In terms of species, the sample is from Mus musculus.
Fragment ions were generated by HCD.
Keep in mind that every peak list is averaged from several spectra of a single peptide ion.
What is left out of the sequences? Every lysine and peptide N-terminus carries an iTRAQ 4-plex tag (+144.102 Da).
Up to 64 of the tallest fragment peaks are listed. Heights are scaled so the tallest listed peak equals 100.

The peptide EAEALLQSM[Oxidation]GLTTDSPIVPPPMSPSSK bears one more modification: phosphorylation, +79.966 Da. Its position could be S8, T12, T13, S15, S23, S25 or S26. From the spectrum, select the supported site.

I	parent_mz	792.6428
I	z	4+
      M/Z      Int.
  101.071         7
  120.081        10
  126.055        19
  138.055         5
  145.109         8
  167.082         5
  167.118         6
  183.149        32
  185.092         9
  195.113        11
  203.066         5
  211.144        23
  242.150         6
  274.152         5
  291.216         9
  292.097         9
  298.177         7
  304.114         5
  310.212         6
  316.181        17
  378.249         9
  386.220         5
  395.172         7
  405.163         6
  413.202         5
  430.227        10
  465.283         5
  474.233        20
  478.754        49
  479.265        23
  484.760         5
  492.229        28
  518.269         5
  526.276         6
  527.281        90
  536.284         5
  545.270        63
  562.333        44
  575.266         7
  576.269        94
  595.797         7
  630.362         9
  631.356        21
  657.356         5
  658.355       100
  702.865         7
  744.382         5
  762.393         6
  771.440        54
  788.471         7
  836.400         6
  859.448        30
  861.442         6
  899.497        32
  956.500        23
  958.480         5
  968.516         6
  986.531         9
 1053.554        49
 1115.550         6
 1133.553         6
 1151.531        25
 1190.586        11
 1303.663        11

Assigned site S23: EAEALLQSM[Oxidation]GLTTDSPIVPPPMS[Phospho]PSSK. The signal assigned to y3 at 465.283 and y4 at 562.333 is compatible with S23 and not with S25. Ion evidence (y2 at 378.249, y3 at 465.283 and y4 at 562.333) fits S23, not S26. The ion evidence from y9^2+ at 576.269 and y9 at 1151.531 matches a modified S23 and not a modification on S15.

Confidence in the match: 99%
Fragment assignments: {"b5": 658.355, "y9^2+": 576.269, "y9-H3PO4^2+": 527.281, "b4": 545.270, "b6": 771.440, "y8-H3PO4^2+": 478.754, "y9-H3PO4": 1053.554, "y4": 562.333, "internal-PI-CO": 183.149, "b7": 899.497, "y7-H3PO4": 859.448, "y9": 1151.531, "internal-PI": 211.144, "y8-H3PO4": 956.500, "y5-H3PO4": 631.356, "b3": 474.233, "y5-H3PO4^2+": 316.181, "b10": 1190.586, "internal-PP": 195.113, "b11": 1303.663, "y7-H3PO4^2+": 430.227, "a5": 630.362, "y1": 291.216, "internal-SP": 185.092, "internal-SM[Oxidation]G": 292.097, "y2": 378.249, "b8": 986.531, "whole tag": 145.109, "internal-SPI": 298.177, "imm(Q)": 101.071, "internal-TTDS": 405.163, "b9-H2O": 1115.550, "internal-PP-CO": 167.118, "b8-H2O": 968.516, "y6-H3PO4": 762.393, "internal-PIV": 310.212, "internal-LQ": 242.150, "internal-SP-H2O": 167.082, "internal-DS": 203.066, "b1": 274.152, "internal-TDS": 304.114, "y3": 465.283, "internal-DSPI": 413.202}